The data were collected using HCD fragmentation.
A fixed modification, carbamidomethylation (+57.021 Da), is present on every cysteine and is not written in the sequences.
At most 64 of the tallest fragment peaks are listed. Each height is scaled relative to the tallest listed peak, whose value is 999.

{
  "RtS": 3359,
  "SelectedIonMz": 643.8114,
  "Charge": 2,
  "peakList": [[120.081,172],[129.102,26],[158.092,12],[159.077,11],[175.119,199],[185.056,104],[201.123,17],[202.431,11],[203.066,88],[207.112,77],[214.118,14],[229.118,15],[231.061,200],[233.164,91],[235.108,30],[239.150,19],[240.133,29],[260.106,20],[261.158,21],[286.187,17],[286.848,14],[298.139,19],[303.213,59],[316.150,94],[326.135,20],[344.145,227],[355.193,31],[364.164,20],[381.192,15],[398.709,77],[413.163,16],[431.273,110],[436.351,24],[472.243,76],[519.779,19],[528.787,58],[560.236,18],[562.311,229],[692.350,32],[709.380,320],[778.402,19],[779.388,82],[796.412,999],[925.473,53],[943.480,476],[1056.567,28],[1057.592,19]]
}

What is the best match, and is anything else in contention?
1. DDLFSFMQKR: firm, 99%

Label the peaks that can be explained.
120.08 imm. F, 158.09 y1-NH3, 175.12 y1, 201.12 internal-DL-CO, 203.07 a2, 207.11 internal-FS-CO, 229.12 internal-DL, 231.06 b2, 233.16 internal-LF-CO, 235.11 internal-FS, 260.11 internal-MQ, 261.16 internal-LF, 286.19 y2-NH3, 303.21 y2, 316.15 a3, 326.14 b3-H2O, 344.15 b3, 355.19 y5(2+), 398.71 y6(2+), 431.27 y3, 472.24 y7(2+), 519.78 y8-H2O(2+), 528.79 y8(2+), 560.24 b5-H2O, 562.31 y4, 692.35 y5-NH3, 709.38 y5, 778.40 y6-H2O, 779.39 y6-NH3, 796.41 y6, 925.47 y7-H2O, 943.48 y7, 1056.57 y8

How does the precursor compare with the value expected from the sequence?
The theoretical value, m/z 643.8135, yields a relative error of -3.3 ppm.